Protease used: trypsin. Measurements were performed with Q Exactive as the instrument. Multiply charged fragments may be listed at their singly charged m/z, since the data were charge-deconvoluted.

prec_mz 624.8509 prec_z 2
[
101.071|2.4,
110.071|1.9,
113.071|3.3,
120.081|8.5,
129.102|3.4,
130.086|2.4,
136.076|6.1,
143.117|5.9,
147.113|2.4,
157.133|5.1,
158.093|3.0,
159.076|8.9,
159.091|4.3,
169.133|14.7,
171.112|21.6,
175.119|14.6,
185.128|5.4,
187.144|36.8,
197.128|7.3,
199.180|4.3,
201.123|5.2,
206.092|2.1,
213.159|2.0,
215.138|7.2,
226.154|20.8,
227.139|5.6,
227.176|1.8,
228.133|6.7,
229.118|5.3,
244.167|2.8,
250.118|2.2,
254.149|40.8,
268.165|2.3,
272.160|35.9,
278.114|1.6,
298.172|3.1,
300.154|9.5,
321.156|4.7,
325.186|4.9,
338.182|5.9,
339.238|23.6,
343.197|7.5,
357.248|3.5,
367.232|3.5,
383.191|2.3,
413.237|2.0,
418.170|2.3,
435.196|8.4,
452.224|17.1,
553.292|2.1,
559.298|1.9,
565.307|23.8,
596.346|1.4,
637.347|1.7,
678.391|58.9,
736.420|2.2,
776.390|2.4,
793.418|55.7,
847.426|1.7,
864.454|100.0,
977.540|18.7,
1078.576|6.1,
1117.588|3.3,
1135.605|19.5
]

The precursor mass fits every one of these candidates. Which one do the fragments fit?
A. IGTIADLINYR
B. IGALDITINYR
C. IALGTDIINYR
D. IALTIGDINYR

A, IGTIADLINYR. Counting the matched b and y ions gives 12 for A, 7 for B, 8 for C and 6 for D.

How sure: 0.99
Fragment annotation:
864.454 → y7
678.391 → y5
793.418 → y6
254.149 → b3-H2O
187.144 → internal TI-CO
272.160 → b3
565.307 → y4
171.112 → b2
1135.605 → y10
977.540 → y8
452.224 → y3
175.119 → y1
300.154 → internal IAD
159.076 → internal GT
435.196 → y3-NH3
343.197 → internal GTIA
197.128 → internal TI-H2O
215.138 → internal TI
228.133 → internal IN
1078.576 → y9
136.076 → Imm-Y
338.182 → y2
143.117 → a2
185.128 → internal IA
229.118 → internal DL
201.123 → internal DL-CO
157.133 → internal IA-CO
321.156 → y2-NH3
199.180 → internal LI-CO
367.232 → b4-H2O
1117.588 → y10-H2O
158.093 → y1-NH3
244.167 → a3
776.390 → y6-NH3
250.118 → internal NY-CO
553.292 → b6-H2O
413.237 → internal IADL
559.298 → y10-H2O^2+
227.176 → internal LI
847.426 → y7-NH3
278.114 → internal NY